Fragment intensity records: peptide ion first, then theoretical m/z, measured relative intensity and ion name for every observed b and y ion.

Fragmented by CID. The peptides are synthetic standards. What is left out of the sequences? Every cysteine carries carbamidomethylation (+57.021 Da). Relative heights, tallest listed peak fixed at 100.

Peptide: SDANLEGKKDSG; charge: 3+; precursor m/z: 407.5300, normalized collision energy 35
163.071	1	y2
203.066	12	b2
267.648	1	y5(2+)
274.103	1	b3
278.098	1	y3
296.158	7	y6(2+)
360.680	2	y7(2+)
388.146	1	b4
417.222	4	y8(2+)
472.246	1	b9(2+)
474.243	13	y9(2+)
501.230	3	b5
509.762	100	y10(2+)
529.759	1	b10(2+)
534.288	1	y5
567.275	14	y11(2+)
573.275	4	b11(2+)
591.310	1	y6
630.273	1	b6
687.294	1	b7
720.352	1	y7
833.436	1	y8
947.479	1	y9

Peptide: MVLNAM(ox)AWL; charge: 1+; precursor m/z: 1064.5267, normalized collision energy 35
318.181	1	y2
344.200	1	b3
389.218	1	y3
458.243	1	b4
529.280	3	b5
536.254	6	y4
607.291	5	y5
676.316	13	b6
721.334	10	y6
747.353	28	b7
834.418	19	y7
933.432	100	b8
933.486	100	y8

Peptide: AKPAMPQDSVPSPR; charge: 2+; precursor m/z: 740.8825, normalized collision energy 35
272.172	1	y2
297.192	1	b3
359.204	1	y3
368.229	1	b4
379.196	1	y7(2+)
420.208	1	b8(2+)
443.225	1	y8(2+)
456.257	13	y4
463.724	1	b9(2+)
491.751	5	y9(2+)
499.270	5	b5
513.258	1	b10(2+)
555.325	3	y5
557.271	5	y10(2+)
592.790	1	y11(2+)
596.323	1	b6
605.300	1	b12(2+)
641.316	100	y12(2+)
642.357	17	y6
705.364	4	y13(2+)
724.381	3	b7
757.384	1	y7
839.408	8	b8
885.442	1	y8
926.440	1	b9
982.495	50	y9
1025.508	6	b10
1113.536	6	y10
1122.561	1	b11
1184.573	2	y11
1209.593	1	b12
1281.626	17	y12
1306.646	1	b13

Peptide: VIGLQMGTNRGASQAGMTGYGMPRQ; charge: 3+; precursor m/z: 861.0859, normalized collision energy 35
266.139	1	y4(2+)
270.181	2	b3
303.178	1	y2
376.181	1	y6(2+)
383.265	4	b4
400.230	43	y3
455.216	2	y8(2+)
511.324	4	b5
520.736	1	y9(2+)
531.271	15	y4
535.792	1	b10(2+)
549.247	3	y10(2+)
564.303	1	b11(2+)
584.766	3	y11(2+)
588.292	36	y5
599.822	4	b12(2+)
642.364	7	b6
643.338	4	b13(2+)
648.795	2	y12(2+)
692.311	7	y13(2+)
699.386	2	b7
707.367	4	b14(2+)
727.829	2	y14(2+)
742.886	25	b15(2+)
751.356	21	y6
756.340	3	y15(2+)
771.396	14	b16(2+)
800.433	2	b8
808.377	41	y7
834.391	3	y16(2+)
836.917	20	b17(2+)
887.440	22	b18(2+)
891.412	9	y17(2+)
909.425	33	y8
914.476	1	b9
915.951	15	b19(2+)
941.936	7	y18(2+)
970.447	46	y19(2+)
997.483	31	b20(2+)
1025.994	33	b21(2+)
1035.967	37	y20(2+)
1040.465	10	y9
1070.578	4	b10
1091.514	100	b22(2+)
1097.487	25	y10
1099.996	28	y21(2+)
1127.599	1	b11
1140.040	2	b23(2+)
1156.538	4	y22(2+)
1168.524	11	y11
1185.049	64	y23(2+)
1198.636	8	b12
1218.091	4	b24(2+)
1241.591	1	y24(2+)
1285.668	3	b13
1296.582	2	y12
1383.614	3	y13
1413.727	3	b14
1454.651	1	y14
1484.764	2	b15
1511.673	1	y15
1541.785	1	b16
1672.826	1	b17
1773.873	1	b18
1993.958	1	b20